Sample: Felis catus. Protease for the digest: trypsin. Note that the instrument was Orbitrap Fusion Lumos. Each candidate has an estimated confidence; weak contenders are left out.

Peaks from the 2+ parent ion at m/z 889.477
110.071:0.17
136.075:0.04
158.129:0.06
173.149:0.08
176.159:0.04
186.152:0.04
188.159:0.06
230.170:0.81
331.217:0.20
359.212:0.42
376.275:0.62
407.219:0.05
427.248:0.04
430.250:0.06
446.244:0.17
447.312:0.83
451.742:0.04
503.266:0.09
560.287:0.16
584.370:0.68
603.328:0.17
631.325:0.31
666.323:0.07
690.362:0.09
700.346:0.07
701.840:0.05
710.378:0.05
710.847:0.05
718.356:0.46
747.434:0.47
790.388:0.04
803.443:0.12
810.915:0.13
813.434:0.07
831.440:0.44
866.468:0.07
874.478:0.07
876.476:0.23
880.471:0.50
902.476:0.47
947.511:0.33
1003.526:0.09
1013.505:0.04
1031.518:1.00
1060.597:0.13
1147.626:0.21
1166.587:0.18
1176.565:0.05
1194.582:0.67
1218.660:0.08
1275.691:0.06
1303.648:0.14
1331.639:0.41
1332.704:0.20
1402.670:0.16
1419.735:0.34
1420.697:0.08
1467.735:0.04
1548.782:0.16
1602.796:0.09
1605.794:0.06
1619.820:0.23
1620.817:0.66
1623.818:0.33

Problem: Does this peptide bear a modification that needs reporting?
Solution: Reportable modification: yes; a TMT 6/10/11-plex tag on the N-terminus and a TMT 6/10/11-plex tag on K13.

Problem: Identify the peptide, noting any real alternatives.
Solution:
* [TMT6plex]-ESGGASLAEYHAK[TMT6plex] | 99%

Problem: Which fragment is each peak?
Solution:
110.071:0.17 imm. H
136.075:0.04 imm. Y
158.129:0.06 ?
173.149:0.08 ?
176.159:0.04 ?
186.152:0.04 ?
188.159:0.06 ?
230.170:0.81 cleaved tag
331.217:0.20 a1
359.212:0.42 b1
376.275:0.62 y1
407.219:0.05 ?
427.248:0.04 ?
430.250:0.06 ?
446.244:0.17 b2
447.312:0.83 y2
451.742:0.04 ?
503.266:0.09 b3
560.287:0.16 b4
584.370:0.68 y3
603.328:0.17 a5
631.325:0.31 b5
666.323:0.07 b11++
690.362:0.09 a6
700.346:0.07 b6-H2O
701.840:0.05 b12++
710.378:0.05 y12++
710.847:0.05 ?
718.356:0.46 b6
747.434:0.47 y4
790.388:0.04 ?
803.443:0.12 a7
810.915:0.13 ?
813.434:0.07 b7-H2O
831.440:0.44 b7
866.468:0.07 ?
874.478:0.07 a8
876.476:0.23 y5
880.471:0.50 parent-H2O++
902.476:0.47 b8
947.511:0.33 y6
1003.526:0.09 a9
1013.505:0.04 b9-H2O
1031.518:1.00 b9
1060.597:0.13 y7
1147.626:0.21 y8
1166.587:0.18 a10
1176.565:0.05 b10-H2O
1194.582:0.67 b10
1218.660:0.08 y9
1275.691:0.06 y10
1303.648:0.14 a11
1331.639:0.41 b11
1332.704:0.20 y11
1402.670:0.16 b12
1419.735:0.34 y12
1420.697:0.08 ?
1467.735:0.04 ?
1548.782:0.16 ?
1602.796:0.09 ?
1605.794:0.06 ?
1619.820:0.23 ?
1620.817:0.66 ?
1623.818:0.33 ?